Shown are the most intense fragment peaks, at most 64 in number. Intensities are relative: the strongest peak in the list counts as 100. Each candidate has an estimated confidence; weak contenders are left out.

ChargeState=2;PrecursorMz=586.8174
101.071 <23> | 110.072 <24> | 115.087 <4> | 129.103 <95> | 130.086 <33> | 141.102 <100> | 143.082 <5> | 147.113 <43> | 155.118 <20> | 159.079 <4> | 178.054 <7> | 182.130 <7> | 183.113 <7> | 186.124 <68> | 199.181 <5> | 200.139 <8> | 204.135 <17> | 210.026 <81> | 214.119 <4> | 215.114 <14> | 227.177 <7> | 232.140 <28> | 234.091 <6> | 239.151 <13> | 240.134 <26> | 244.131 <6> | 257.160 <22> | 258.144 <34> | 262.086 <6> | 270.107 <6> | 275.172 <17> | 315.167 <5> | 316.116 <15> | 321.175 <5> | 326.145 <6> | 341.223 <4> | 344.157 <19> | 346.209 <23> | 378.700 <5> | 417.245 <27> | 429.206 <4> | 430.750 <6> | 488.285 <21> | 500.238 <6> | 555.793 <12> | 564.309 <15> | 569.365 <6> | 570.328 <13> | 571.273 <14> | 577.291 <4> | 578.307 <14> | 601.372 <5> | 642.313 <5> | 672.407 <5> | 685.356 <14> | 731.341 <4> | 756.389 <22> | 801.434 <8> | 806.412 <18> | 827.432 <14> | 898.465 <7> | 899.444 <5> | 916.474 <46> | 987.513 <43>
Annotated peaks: [(101.071, "immonium Q"), (115.087, "internal AA-CO"), (129.103, "y1-H2O"), (130.086, "y1-NH3"), (143.082, "internal AA"), (147.113, "y1"), (186.124, "b1"), (214.119, "internal AAA"), (239.151, "b2-H2O"), (240.134, "b2-NH3"), (257.160, "b2"), (258.144, "y2-NH3"), (275.172, "y2"), (316.116, "internal ADE"), (346.209, "y3"), (378.700, "b7^2"), (417.245, "y4"), (488.285, "y5"), (578.307, "p-NH3^2"), (601.372, "y6"), (672.407, "y7"), (685.356, "b6"), (756.389, "b7"), (827.432, "b8"), (898.465, "b9"), (899.444, "y9-NH3"), (916.474, "y9"), (987.513, "y10")]
Match: [Carbamidomethyl]-KADEALAAAQK
Match confidence: 0.45
Not ruled out: K[Carbamidomethyl]ADEALAAAQK, probability 0.40

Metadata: Digested with trypsin. Acquired on Q Exactive.